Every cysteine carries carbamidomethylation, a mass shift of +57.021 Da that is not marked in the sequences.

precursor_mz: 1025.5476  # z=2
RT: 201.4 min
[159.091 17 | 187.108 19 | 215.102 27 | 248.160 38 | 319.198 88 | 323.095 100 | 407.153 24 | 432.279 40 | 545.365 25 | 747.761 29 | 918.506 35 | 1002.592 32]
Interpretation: DVYNEGEKLAWSIIIATK (probable, 90%)
Modifications: none
Calculated mass: 2049.0783 Da
Bond coverage: 6 of 17
What each peak is:
| m/z | ion |
|---|---|
| 159.091 | W immonium |
| 187.108 | a2 |
| 215.102 | b2 |
| 248.160 | y2 |
| 319.198 | y3 |
| 407.153 | int. YNE |
| 432.279 | y4 |
| 545.365 | y5 |
| 918.506 | y16++ |
| 1002.592 | y9 |

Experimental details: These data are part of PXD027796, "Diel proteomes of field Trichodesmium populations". Experimental condition: organism: Trichodesmium; material: colonies of mixed morphology; setting: open ocean surface, subtropical Atlantic; extract: SDS protein extract, tryptic digest. Cleavage enzyme: trypsin. The measurements were made on Q Exactive HF.